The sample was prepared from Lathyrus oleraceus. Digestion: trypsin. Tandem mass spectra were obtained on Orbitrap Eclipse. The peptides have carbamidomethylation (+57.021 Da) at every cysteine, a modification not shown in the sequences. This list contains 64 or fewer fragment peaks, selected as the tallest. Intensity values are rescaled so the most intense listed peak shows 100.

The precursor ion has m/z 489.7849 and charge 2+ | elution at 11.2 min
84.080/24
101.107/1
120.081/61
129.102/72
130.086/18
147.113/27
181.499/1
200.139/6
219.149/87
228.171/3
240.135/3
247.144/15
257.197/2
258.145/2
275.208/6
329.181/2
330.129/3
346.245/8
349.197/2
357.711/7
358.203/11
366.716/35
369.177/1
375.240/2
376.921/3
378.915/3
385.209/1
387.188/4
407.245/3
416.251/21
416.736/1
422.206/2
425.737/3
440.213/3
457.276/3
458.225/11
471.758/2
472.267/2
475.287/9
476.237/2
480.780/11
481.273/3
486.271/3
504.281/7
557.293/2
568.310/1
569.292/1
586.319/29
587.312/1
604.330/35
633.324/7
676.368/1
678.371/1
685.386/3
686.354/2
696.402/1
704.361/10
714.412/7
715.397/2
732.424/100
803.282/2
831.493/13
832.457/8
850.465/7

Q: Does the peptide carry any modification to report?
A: None.

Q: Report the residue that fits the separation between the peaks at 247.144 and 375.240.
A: The gap amounts to 128.096; the matching residue is lysine (K) at residue mass 128.095.

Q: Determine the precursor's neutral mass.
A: 977.555 Da, the result of (m/z minus 1.00728) times 2.

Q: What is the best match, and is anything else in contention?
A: FVKEEAKK
ID confidence: 99%

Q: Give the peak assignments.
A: 84.080 = Imm-K-NH3, 101.107 = Imm-K, 120.081 = Imm-F, 129.102 = y1-H2O, 130.086 = y1-NH3, 147.113 = y1, 200.139 = AK internal, 219.149 = a2, 228.171 = VK internal, 240.135 = KE-H2O internal, 247.144 = b2, 257.197 = y2-H2O, 258.145 = KE internal, 275.208 = y2, 329.181 = EAK internal, 330.129 = EEA internal, 346.245 = y3, 357.711 = y6-H2O++, 358.203 = y6-NH3++, 366.716 = y6++, 369.177 = KEE-H2O internal, 375.240 = b3, 387.188 = KEE internal, 407.245 = y7-H2O++, 416.251 = y7++, 416.736 = b7++, 457.276 = y4-H2O, 458.225 = KEEA internal, 475.287 = y4, 480.780 = prec-H2O++, 481.273 = prec-NH3++, 486.271 = b4-H2O, 504.281 = b4, 586.319 = y5-H2O, 604.330 = y5, 633.324 = b5, 676.368 = a6, 686.354 = b6-H2O, 704.361 = b6, 714.412 = y6-H2O, 715.397 = y6-NH3, 732.424 = y6, 831.493 = y7, 832.457 = b7

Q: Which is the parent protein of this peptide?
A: Transmembrane protein (KIW84_057884, A0A9D4X5Q5, Pisum sativum), residues 127 to 134.